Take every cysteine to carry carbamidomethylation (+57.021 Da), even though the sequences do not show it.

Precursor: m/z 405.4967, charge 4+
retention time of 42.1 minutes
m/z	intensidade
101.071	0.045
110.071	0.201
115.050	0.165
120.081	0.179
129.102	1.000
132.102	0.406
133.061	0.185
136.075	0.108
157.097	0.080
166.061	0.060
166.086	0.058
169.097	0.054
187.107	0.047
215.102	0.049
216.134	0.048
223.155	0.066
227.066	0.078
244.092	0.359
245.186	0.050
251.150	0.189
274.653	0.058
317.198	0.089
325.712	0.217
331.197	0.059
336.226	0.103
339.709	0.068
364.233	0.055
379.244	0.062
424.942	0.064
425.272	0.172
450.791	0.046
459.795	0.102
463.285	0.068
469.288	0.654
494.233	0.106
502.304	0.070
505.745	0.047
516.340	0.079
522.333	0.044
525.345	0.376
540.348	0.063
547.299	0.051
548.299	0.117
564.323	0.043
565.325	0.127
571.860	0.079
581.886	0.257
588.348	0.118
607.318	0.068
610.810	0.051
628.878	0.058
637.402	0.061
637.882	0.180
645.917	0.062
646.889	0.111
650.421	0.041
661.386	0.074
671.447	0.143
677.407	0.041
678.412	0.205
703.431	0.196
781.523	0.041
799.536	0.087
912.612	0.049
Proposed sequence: GGVDQIHIKPKSKVL - secure
Mods: none; Formula: C73H127N21O20; Monoisotopic mass: 1617.9566 Da; Matched intensity: 38%; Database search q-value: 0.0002; From protein: RNA 2'-O-methyltransferase FBLL1 (FBLL1, A6NHQ2); Residues: 162-176
Labelled peaks:
132.10: y1 +L
671.45: y6
336.23: y6^2
799.54: y7 +K
525.35: y9^2 +HI
581.89: y10^2 +I
645.92: y11^2 +Q
703.43: y12^2 +D
469.29: y12^3
115.05: b2 +GG
781.52: y7-H2O
516.34: y9-H2O^2
637.40: y11-NH3^2
364.23: int(IHI)
379.24: int(HIK)
494.23: int(DQIH)
540.35: int(PKSKV)
101.07: imm Q
110.07: imm H

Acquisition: This one is from Homo sapiens. Recorded for this sample: material: prefrontal cortex, sarkosyl-insoluble filament extract; clinical group: FTLD-TDP type C; extract: sarkosyl-insoluble, chymotrypsin digest; fraction: 4. The enzyme used for digestion was chymotrypsin. Precursors were fragmented using HCD; instrument: Q Exactive Plus.